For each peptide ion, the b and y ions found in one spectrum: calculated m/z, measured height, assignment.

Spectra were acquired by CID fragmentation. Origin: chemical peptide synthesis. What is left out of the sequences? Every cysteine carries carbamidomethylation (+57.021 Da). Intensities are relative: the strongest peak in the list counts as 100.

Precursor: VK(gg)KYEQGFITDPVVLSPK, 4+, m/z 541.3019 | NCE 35
mz 244.166 abund 16 y2+
mz 272.179 abund 9 y5++
mz 331.198 abund 23 y3+
mz 342.214 abund 1 b2+
mz 370.239 abund 64 y7++
mz 403.221 abund 2 b9+++
mz 427.753 abund 7 y8++
mz 436.903 abund 5 b10+++
mz 444.282 abund 32 y4+
mz 445.740 abund 9 b6++
mz 474.251 abund 1 b7++
mz 475.245 abund 3 b11+++
mz 478.277 abund 2 y9++
mz 507.596 abund 100 b12+++
mz 534.819 abund 1 y10++
mz 547.785 abund 9 b8++
mz 573.642 abund 49 b14+++
mz 604.327 abund 15 b9++
mz 611.337 abund 14 b15+++
mz 633.372 abund 2 b4+
mz 636.864 abund 1 y12++
mz 640.347 abund 4 b16+++
mz 642.419 abund 9 y6+
mz 654.851 abund 13 b10++
mz 688.377 abund 1 y17+++
mz 712.364 abund 94 b11++
mz 739.471 abund 14 y7+
mz 760.891 abund 44 b12++
mz 810.425 abund 54 b13++
mz 854.498 abund 2 y8+
mz 859.959 abund 9 b14++

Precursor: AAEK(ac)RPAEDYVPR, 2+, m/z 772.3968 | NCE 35
mz 272.124 abund 5 b3+
mz 371.240 abund 2 y3+
mz 442.230 abund 3 b4+
mz 534.303 abund 89 y4+
mz 551.786 abund 2 y9++
mz 587.280 abund 2 b10++
mz 598.331 abund 11 b5+
mz 636.815 abund 61 b11++
mz 649.330 abund 14 y5+
mz 701.360 abund 1 y11++
mz 736.878 abund 2 y12++
mz 895.463 abund 12 b8+
mz 946.463 abund 34 y8+
mz 1010.490 abund 100 b9+
mz 1173.553 abund 5 b10+
mz 1272.670 abund 19 y10+
mz 1369.675 abund 2 b12+

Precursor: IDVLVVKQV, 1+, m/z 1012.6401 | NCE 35
mz 328.187 abund 15 b3+
mz 374.240 abund 16 y3+
mz 441.271 abund 10 b4+
mz 473.308 abund 16 y4+
mz 540.339 abund 42 b5+
mz 572.377 abund 6 y5+
mz 639.408 abund 44 b6+
mz 685.461 abund 4 y6+
mz 767.503 abund 12 b7+
mz 784.529 abund 30 y7+
mz 895.561 abund 100 b8+